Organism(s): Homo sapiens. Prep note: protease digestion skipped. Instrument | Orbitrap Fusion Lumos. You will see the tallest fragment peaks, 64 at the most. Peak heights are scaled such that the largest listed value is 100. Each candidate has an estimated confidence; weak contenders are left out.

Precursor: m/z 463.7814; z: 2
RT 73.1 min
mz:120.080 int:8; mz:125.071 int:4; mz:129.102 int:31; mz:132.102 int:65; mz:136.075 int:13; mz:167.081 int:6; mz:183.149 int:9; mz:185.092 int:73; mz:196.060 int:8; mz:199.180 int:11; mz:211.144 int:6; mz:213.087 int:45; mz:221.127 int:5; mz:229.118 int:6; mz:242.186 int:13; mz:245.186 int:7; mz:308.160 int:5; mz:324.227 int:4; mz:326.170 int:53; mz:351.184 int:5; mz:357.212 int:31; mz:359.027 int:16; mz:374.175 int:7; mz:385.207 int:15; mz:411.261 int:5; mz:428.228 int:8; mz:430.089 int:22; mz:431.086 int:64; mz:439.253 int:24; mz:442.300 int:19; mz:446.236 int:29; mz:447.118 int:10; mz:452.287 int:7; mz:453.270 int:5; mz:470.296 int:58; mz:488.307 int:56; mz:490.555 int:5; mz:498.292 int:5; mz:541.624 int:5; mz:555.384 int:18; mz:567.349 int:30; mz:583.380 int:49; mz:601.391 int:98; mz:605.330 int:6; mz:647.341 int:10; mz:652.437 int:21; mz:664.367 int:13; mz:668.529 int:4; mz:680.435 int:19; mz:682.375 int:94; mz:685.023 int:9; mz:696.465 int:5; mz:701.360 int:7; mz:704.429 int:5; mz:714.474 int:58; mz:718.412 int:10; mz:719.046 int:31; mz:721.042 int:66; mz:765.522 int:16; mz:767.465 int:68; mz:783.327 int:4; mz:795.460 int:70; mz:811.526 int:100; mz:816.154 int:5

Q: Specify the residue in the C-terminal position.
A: Leucine or isoleucine, written L/I.

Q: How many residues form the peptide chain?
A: Its length is 8 residues.

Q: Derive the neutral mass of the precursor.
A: Neutral mass: 925.548 Da; formula: (m/z − 1.00728) × 2.

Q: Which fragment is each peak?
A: 132.102 y1+ | 183.149 int PL-CO | 185.092 a2+ | 211.144 int PL | 213.087 b2+ | 229.118 int DI | 242.186 int LK | 245.186 y2+ | 308.160 b3-H2O+ | 324.227 int PLL | 326.170 b3+ | 357.212 int LKD | 411.261 a4+ | 439.253 b4+ | 470.296 y4-H2O+ | 488.307 y4+ | 567.349 b5+ | 583.380 y5-H2O+ | 601.391 y5+ | 664.367 b6-H2O+ | 680.435 int PLLKDI | 682.375 b6+ | 696.465 y6-H2O+ | 714.474 y6+ | 767.465 a7+ | 795.460 b7+ | 811.526 y7+

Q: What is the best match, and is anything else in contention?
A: DPLLKDIL 99%